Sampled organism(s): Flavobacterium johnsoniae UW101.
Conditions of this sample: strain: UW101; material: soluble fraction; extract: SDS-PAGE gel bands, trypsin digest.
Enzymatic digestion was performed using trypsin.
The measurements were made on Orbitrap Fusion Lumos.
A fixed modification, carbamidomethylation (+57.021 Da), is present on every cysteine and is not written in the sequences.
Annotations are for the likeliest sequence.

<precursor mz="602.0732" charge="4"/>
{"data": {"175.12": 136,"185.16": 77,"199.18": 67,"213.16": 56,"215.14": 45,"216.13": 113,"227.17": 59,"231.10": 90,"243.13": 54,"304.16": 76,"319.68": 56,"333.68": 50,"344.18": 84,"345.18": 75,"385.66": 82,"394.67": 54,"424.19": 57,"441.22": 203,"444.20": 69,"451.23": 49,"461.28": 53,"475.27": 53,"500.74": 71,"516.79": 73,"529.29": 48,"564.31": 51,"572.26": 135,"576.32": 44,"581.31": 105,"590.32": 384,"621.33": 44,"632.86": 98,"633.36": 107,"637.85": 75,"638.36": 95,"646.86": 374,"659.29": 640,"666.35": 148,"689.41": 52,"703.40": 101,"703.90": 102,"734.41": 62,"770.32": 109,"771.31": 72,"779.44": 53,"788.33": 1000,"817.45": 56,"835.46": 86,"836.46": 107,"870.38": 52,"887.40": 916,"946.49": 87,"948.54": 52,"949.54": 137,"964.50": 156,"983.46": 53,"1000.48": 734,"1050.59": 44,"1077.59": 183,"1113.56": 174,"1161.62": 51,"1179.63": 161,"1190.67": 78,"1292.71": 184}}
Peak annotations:
175.12,y1 +R
304.16,y2 +E
441.22,y3 +H
572.26,y4 +M
659.29,y5 +S
788.33,y6 +E
394.67,y6++
887.40,y7 +V
444.20,y7++
1000.48,y8 +L
500.74,y8++
1113.56,y9 +I
216.13,b2 +SK
345.18,b3 +E
529.29,b5 +IA
666.35,b6 +H
333.68,b6++
779.44,b7 +L
836.46,b8 +G
949.54,b9 +L
475.27,b9++
1050.59,b10 +T
1179.63,b11 +E
590.32,b11++
1292.71,b12 +L
646.86,b12++
703.40,b13++ +I
424.19,y3-NH3
770.32,y6-H2O
385.66,y6-H2O++
870.38,y7-NH3
983.46,y8-NH3
516.79,b10-H2O++
1161.62,b11-H2O
581.31,b11-H2O++
637.85,b12-H2O++
638.36,a6
185.16,LV-CO internal
199.18,LI-CO internal
213.16,LV internal
215.14,LT internal
227.17,LI internal
231.10,TE internal
243.13,EI internal
344.18,LTE internal
451.23,EIAH internal
703.90,b13++ isotope
Plausible peptides:
1. SKEIAHLGLTELILVESMHER - 99%
Elemental formula: C105H177N29O33S; Error: -6.1 ppm; Share of listed intensity explained: 85%; Cleavages seen: 18 of 20; Source protein: Cytokinin riboside 5'-monophosphate phosphoribohydrolase (Fjoh_4702, A5FAR5); Organism: Flavobacterium johnsoniae; Measured neutral mass: 2404.264 Da; Residues the ladder does not order: S1-K2, I4-A5